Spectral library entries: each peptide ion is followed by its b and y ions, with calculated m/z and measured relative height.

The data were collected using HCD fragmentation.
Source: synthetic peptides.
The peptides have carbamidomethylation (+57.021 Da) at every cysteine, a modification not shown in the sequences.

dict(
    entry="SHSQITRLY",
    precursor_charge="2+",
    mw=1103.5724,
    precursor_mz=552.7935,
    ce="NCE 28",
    data=[(182.081,10,"y1"),(225.098,80,"b2"),(312.130,12,"b3"),(405.714,12,"b7^2+"),(440.189,4,"b4"),(451.266,4,"y3"),(462.257,16,"b8^2+"),(509.277,22,"y8^2+"),(654.321,1,"b6"),(665.398,12,"y5"),(793.457,26,"y6"),(810.422,2,"b7"),(880.489,100,"y7")]
)

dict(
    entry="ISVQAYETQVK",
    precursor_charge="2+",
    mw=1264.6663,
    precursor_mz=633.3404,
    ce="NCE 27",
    data=[(147.113,7,"y1"),(201.123,27,"b2"),(246.181,6,"y2"),(300.192,3,"b3"),(374.240,5,"y3"),(384.200,2,"y6^2+"),(428.250,9,"b4"),(483.748,14,"y8^2+"),(499.287,6,"b5"),(533.282,16,"y9^2+"),(576.798,2,"y10^2+"),(604.330,19,"y5"),(767.393,60,"y6"),(838.430,100,"y7"),(966.489,57,"y8"),(1065.557,21,"y9"),(1152.589,27,"y10")]
)

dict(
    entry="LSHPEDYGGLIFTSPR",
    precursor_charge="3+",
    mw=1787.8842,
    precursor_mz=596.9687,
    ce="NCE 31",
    data=[(175.119,3,"y1"),(272.172,5,"y2"),(304.164,4,"y5^2+"),(338.182,5,"b3"),(359.204,15,"y3"),(360.706,1,"y6^2+"),(450.198,1,"b8^2+"),(460.251,47,"y4"),(478.709,3,"b9^2+"),(535.251,2,"b10^2+"),(564.278,1,"b5"),(607.320,100,"y5"),(679.305,4,"b6"),(720.404,25,"y6"),(842.368,4,"b7"),(899.389,2,"b8"),(956.411,34,"b9"),(1069.495,34,"b10"),(1182.579,5,"b11")]
)

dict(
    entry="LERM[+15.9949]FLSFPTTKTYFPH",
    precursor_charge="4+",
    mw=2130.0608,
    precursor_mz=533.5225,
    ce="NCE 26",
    data=[(156.077,30,"y1"),(243.134,3,"b2"),(253.130,23,"y2"),(273.639,2,"b4^2+"),(347.173,11,"b5^2+"),(364.522,18,"y9^3+"),(400.198,2,"y3"),(403.715,7,"b6^2+"),(413.546,3,"y10^3+"),(447.229,7,"y7^2+"),(497.753,8,"y8^2+"),(520.765,2,"b8^2+"),(529.273,13,"y13^3+"),(546.270,100,"b4"),(563.261,2,"y4"),(619.814,15,"y10^2+"),(630.319,7,"y15^3+"),(663.330,45,"y11^2+"),(670.339,2,"b11^2+"),(673.333,12,"y16^3+"),(693.339,21,"b5"),(719.872,5,"y12^2+"),(792.404,3,"y6"),(793.406,2,"y13^2+"),(806.423,4,"b6"),(893.452,8,"y7"),(994.499,2,"y8"),(1040.523,3,"b8"),(1091.552,4,"y9")]
)